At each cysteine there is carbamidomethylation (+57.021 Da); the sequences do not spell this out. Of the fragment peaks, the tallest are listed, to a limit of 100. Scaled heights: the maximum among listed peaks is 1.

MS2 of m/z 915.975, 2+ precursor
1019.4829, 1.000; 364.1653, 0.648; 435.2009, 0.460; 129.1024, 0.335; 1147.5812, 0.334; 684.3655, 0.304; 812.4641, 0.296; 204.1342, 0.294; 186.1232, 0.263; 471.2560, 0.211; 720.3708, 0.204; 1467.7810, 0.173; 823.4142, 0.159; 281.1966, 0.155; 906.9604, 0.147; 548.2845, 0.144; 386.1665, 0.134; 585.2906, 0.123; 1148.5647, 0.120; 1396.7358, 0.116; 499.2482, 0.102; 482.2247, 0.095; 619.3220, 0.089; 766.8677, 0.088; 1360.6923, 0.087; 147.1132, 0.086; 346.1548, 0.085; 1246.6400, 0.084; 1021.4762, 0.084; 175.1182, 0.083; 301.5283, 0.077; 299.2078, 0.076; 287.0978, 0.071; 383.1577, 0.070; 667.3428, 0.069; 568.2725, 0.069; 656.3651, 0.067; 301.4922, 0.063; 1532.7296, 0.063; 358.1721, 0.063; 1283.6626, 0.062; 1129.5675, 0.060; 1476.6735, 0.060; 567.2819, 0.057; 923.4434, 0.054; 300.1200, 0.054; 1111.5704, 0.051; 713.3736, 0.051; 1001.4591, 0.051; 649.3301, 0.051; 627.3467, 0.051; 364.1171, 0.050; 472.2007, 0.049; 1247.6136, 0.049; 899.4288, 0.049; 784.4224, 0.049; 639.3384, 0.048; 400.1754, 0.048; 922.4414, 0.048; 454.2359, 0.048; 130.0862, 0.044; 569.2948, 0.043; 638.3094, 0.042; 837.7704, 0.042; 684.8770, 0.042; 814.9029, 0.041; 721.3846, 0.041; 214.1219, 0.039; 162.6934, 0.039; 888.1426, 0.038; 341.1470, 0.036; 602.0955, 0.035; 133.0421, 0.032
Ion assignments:
1019.4829  y10+
364.1653  y3+
435.2009  y4+
129.1024  y1-H2O+
1147.5812  y11+
684.3655  b7+
812.4641  b8+
204.1342  y2+
186.1232  b2+
471.2560  b5+
720.3708  y7+
1467.7810  b15+
823.4142  y16++
281.1966  b3-H2O+
906.9604  precursor-H2O++
548.2845  y5+
386.1665  int GDNV
585.2906  b6+
1396.7358  b14+
619.3220  y6+
766.8677  y15++
1360.6923  y13+
147.1132  y1+
346.1548  y3-H2O+
1246.6400  y12+
299.2078  b3+
287.0978  int GDN
667.3428  b7-NH3+
568.2725  b6-NH3+
1532.7296  y15+
1283.6626  b13+
1129.5675  y11-H2O+
567.2819  b6-H2O+
923.4434  y9+ isotope
300.1200  int PSD
1111.5704  b11+
1001.4591  y10-H2O+
472.2007  int PSDTA
922.4414  y9+
454.2359  b5-NH3+
130.0862  y1-NH3+
814.9029  y16-NH3++
133.0421  immonium C(cam)
Call: GKLGDNVKPSDTALACGK
Assignment confidence: 0.70
Close rivals: GKLGDNVKPSDTAIACGK - 0.30
Precursor neutral mass: 1829.935 Da

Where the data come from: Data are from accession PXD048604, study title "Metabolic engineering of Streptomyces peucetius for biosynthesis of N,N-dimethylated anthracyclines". Taxon: Streptomyces peucetius subsp. caesius. The protease here was trypsin. Setup: Q Exactive HF, HCD.